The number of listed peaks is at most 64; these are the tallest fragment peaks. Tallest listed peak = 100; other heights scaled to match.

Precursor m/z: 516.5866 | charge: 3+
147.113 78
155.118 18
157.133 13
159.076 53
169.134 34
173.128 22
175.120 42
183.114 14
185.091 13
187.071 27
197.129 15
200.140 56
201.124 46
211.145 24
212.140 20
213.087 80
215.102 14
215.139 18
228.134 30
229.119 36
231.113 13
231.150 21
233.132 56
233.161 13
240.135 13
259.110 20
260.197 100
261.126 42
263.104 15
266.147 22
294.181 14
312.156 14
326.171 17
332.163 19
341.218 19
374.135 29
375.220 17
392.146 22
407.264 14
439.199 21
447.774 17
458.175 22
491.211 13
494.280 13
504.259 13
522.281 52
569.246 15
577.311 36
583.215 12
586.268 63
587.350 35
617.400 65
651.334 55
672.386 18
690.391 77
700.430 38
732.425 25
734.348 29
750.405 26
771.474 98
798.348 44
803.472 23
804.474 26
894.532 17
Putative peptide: KM(ox)YFPDVEFDIK (confident)
PTMs: oxidation on M2; Formula: C73H106N14O21S; Calculated mass: 1546.7378 Da; Cleavages seen: 7 of 11; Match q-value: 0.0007; Organism: Homo sapiens; Measured neutral mass: 1546.738 Da; Specificity: one end was not made by the enzyme
Fragment ions:
147.113,y1 +K
260.197,y2 +I
375.220,y3 +D
651.334,y5 +EF
326.171,y5^2
750.405,y6 +V
439.199,b3 +KM(ox)Y
586.268,b4 +F
798.348,b6 +PD
212.140,b2-CH4SO
259.110,b2-NH3
569.246,b4-NH3
734.348,b6-CH4SO
312.156,internal-PDV
374.135,internal-EFD-H2O
392.146,internal-EFD
458.175,internal-M(ox)YF
491.211,internal-DVEF

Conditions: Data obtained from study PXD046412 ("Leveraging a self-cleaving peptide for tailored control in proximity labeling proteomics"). The sample comes from Homo sapiens. The sample: material: cells; extract: streptavidin pull-down of biotinylated proteins. The digesting enzyme was trypsin. These spectra were measured on Q Exactive HF. Peaks come from MaxQuant's processed lists, in which most multiply charged fragments are given as 1+.